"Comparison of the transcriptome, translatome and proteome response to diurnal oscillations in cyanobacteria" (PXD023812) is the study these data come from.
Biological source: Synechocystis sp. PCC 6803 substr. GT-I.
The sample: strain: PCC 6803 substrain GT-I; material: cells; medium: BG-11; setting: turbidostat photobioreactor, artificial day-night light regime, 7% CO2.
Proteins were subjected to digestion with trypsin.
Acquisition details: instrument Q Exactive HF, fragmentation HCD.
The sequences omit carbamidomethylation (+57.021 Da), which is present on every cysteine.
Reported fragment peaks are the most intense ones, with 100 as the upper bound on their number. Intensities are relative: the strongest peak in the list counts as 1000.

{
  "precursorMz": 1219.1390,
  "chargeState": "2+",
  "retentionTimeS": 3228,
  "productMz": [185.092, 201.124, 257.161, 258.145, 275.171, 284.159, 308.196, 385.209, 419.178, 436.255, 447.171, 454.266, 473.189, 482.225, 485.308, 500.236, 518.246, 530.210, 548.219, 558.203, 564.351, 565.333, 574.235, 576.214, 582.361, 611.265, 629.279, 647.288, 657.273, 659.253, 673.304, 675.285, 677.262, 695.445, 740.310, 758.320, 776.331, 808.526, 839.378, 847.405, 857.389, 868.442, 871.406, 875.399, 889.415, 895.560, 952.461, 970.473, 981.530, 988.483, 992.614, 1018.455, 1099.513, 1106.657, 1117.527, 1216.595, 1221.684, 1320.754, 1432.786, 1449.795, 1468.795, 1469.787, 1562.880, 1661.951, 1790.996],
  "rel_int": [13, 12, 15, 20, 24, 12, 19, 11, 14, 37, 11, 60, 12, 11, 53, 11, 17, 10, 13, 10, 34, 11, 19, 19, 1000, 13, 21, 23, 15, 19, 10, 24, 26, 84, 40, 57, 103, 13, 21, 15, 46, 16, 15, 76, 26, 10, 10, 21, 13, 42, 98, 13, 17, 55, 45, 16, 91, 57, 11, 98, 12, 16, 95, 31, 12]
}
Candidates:
1. VTTTDEEVIEVDNPSLLPPIQK: 0.99
Chemical formula: C107H177N25O39; Precursor mass error: -0.0 ppm; Intensity explained: 83%; Precursor neutral mass: 2436.263 Da
Interpreted peaks: 185.092 (int(PS)) | 201.124 (b2) | 257.161 (y2-H2O) | 258.145 (y2-NH3) | 275.171 (y2) | 284.159 (b3-H2O) | 308.196 (int(LPP)) | 385.209 (b4-H2O) | 419.178 (int(TTTD)) | 436.255 (int(PPIQ)) | 447.171 (int(TTDE)) | 473.189 (int(DEEV)) | 485.308 (y4) | 500.236 (b5-H2O) | 518.246 (b5) | 565.333 (y5-NH3) | 582.361 (y5) | 629.279 (b6-H2O) | 647.288 (b6) | 695.445 (y6) | 758.320 (b7-H2O) | 776.331 (b7) | 808.526 (y7) | 847.405 (a8) | 857.389 (b8-H2O) | 875.399 (b8) | 895.560 (y8) | 970.473 (b9-H2O) | 988.483 (b9) | 992.614 (y9) | 1099.513 (b10-H2O) | 1106.657 (y10) | 1117.527 (b10) | 1216.595 (b11) | 1221.684 (y11) | 1320.754 (y12) | 1449.795 (y13) | 1562.880 (y14) | 1661.951 (y15) | 1790.996 (y16)